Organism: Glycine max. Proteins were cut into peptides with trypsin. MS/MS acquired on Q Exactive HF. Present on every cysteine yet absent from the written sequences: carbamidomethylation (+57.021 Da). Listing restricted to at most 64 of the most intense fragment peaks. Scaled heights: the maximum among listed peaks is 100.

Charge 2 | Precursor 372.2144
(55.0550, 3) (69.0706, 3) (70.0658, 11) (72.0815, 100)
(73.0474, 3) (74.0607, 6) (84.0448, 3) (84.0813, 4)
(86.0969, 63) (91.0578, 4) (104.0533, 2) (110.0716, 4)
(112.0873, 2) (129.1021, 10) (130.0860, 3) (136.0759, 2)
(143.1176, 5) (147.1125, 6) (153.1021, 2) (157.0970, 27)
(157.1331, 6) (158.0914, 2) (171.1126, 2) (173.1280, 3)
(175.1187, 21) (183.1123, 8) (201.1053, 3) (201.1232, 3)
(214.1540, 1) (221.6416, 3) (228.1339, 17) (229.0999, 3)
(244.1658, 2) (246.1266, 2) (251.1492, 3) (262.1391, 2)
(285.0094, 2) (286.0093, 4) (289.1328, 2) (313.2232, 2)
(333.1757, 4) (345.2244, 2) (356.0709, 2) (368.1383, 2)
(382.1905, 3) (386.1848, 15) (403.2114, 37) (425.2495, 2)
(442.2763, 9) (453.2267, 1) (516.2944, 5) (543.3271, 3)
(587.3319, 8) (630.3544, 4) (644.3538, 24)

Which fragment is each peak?
70.07  imm. P
72.08  imm. V
86.10  imm. L/I
104.05  imm. M
112.09  imm. R-NH3
129.10  a2
157.10  b2
158.09  y1-NH3
175.12  y1
201.11  PM-CO internal
228.13  b3
229.10  PM internal
289.13  y2-NH3
386.18  y3-NH3
403.21  y3
516.29  y4
587.33  y5
644.35  y6

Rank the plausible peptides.
1. VGAIPMR	secure

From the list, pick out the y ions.
y1, y3, y4, y5 and y6.